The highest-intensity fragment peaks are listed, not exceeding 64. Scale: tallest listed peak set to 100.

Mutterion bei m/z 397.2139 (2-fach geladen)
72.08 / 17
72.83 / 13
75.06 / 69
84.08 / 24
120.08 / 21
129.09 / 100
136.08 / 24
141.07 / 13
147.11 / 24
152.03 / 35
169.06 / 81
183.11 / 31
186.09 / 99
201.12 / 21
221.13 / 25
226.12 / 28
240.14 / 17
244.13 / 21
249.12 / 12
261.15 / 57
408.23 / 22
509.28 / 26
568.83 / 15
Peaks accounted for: 147.11 [y1 +K], 261.15 [y2 +N], 408.23 [y3 +F], 509.28 [y4 +T], 186.09 [b2 +GQ], 244.13 [y2-NH3], 169.06 [b2-NH3], 183.11 [VT-H2O internal], 201.12 [VT internal], 72.08 [imm V], 84.08 [imm K-NH3], 120.08 [imm F]
Proposed peptide: GQVTFNK
Conf.: 99%
Modifications: none; Formula: C35H56N10O11; Theoretical neutral mass: 792.4130 Da; Precursor mass error: +0.3 ppm; Share of listed intensity explained: 56%; Bonds covered: 5 of 6; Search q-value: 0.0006; Protein's organism: Streptococcus pneumoniae; Precursor neutral mass: 792.413 Da

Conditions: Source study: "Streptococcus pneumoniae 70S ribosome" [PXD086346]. Material from Streptococcus pneumoniae TIGR4 was analysed. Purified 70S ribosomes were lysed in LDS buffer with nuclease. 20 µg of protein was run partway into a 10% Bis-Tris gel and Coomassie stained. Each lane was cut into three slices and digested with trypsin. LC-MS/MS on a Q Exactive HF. The digest was prepared with trypsin. What were the spectra measured on? Q Exactive HF.